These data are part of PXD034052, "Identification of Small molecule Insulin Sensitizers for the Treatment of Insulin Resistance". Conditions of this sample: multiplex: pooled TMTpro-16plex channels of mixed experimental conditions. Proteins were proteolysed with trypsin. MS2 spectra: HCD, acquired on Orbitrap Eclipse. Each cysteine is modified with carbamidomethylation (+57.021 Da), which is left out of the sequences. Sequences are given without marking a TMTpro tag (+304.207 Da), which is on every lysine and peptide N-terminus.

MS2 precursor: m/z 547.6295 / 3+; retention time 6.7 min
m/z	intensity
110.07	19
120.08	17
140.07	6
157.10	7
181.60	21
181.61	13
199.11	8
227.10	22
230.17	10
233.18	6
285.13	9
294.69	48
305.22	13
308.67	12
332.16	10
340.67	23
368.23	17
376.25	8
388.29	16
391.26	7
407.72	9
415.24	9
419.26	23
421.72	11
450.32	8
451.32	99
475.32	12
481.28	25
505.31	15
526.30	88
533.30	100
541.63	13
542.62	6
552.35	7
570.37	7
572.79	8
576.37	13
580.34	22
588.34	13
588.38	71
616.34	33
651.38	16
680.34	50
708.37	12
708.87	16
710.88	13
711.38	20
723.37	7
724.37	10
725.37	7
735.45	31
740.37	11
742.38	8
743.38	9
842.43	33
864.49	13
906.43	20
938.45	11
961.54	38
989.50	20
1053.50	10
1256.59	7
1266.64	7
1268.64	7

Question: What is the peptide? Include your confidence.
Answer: NNM[+15.9949]PEFHK, confident

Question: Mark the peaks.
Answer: imm(H) 110.07; imm(F) 120.08; int PE-CO 199.11; int PE 227.10; int FH 285.13; y2++ 294.69; tag ion 305.22; y3++ 368.23; a1 391.26; b1 419.26; y1 451.32; y5++ 481.28; a2 505.31; p-CH4SO+++ 526.30; b2 533.30; p-H2O+++ 541.63; y2-H2O 570.37; y2 588.38; b3-CH4SO 616.34; b3 680.34; y3 735.45; b5-CH4SO 842.43; y4 864.49; b5 906.43; y5 961.54; b6-CH4SO 989.50; b6 1053.50

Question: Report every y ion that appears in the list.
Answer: y1, y2, y3, y4 and y5.